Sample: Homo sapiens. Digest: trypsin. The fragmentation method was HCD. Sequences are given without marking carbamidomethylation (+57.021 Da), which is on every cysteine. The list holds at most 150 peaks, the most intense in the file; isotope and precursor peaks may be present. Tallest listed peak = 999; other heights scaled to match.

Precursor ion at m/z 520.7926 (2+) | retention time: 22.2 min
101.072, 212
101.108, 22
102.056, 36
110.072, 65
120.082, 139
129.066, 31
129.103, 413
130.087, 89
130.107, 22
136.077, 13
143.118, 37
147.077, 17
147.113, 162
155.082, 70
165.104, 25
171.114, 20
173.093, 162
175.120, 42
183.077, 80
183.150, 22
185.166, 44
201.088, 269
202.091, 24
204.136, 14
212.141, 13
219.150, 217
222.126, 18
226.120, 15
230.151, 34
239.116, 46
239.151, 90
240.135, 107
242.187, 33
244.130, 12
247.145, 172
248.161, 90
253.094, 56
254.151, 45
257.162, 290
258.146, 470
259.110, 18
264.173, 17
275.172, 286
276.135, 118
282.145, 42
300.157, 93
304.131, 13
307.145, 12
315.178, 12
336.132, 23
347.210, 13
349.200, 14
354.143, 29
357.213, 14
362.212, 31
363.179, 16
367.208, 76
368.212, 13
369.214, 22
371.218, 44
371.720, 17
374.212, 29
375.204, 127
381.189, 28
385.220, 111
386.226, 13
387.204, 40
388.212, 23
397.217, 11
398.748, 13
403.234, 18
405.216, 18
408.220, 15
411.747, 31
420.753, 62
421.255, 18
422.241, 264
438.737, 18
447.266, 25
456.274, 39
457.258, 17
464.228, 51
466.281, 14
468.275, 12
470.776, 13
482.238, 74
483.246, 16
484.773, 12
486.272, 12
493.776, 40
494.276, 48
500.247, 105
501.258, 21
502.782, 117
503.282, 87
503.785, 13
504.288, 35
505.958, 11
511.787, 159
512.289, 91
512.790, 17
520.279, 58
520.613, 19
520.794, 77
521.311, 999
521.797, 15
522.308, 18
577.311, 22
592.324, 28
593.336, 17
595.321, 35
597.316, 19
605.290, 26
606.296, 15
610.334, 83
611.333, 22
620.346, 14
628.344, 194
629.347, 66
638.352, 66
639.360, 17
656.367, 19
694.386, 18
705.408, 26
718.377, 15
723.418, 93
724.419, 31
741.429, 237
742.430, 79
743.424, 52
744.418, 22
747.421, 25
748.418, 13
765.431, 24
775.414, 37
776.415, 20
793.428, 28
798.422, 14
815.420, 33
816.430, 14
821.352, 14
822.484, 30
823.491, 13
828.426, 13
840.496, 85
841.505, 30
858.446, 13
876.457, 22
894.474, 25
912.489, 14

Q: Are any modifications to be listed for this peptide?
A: No modification to report.

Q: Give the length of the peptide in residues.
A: A total of 9 residues.

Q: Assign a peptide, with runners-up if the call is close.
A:
1. EAVLKDHTK (confidence 99%)

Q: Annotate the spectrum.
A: 147.113 = y1; 248.161 = y2; 385.220 = y3; 500.247 = y4; 628.344 = y5; 741.429 = y6; 371.218 = y6(2+); 840.496 = y7; 420.753 = y7(2+); 456.274 = y8(2+); 201.088 = b2; 300.157 = b3; 656.367 = b6; 793.428 = b7; 397.217 = b7(2+); 894.474 = b8; 129.103 = y1-18; 130.087 = y1-17; 230.151 = y2-18; 367.208 = y3-18; 482.238 = y4-18; 610.334 = y5-18; 723.418 = y6-18; 362.212 = y6-18(2+); 822.484 = y7-18; 411.747 = y7-18(2+); 447.266 = y8-18(2+); 183.077 = b2-18; 282.145 = b3-18; 638.352 = b6-18; 775.414 = b7-18; 876.457 = b8-18; 438.737 = b8-18(2+); 102.056 = a1; 173.093 = a2; 765.431 = a7; 511.787 = prec-18(2+); 520.794 = prec(2+); 336.132 = DHT-18 internal; 354.143 = DHT internal; 357.213 = LKD internal; 381.189 = KDH internal; 494.276 = LKDH internal; 101.108 = immonium K; 110.072 = immonium H; 130.107 = y1-18 iso1; 202.091 = b2 iso1; 368.212 = y3-18 iso1; 371.720 = y6(2+) iso1; 386.226 = y3 iso1; 421.255 = y7(2+) iso1; 483.246 = y4-18 iso1; 512.289 = prec-18(2+) iso1; 512.790 = prec-18(2+) iso2; 611.333 = y5-18 iso1; 629.347 = y5 iso1; 639.360 = b6-18 iso1; 724.419 = y6-18 iso1; 742.430 = y6 iso1; 776.415 = b7-18 iso1; 823.491 = y7-18 iso1; 841.505 = y7 iso1

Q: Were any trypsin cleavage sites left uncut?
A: Yes: after K5 (1 in all).

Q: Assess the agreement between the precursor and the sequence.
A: Calc. m/z 520.7904, error +4.3 ppm.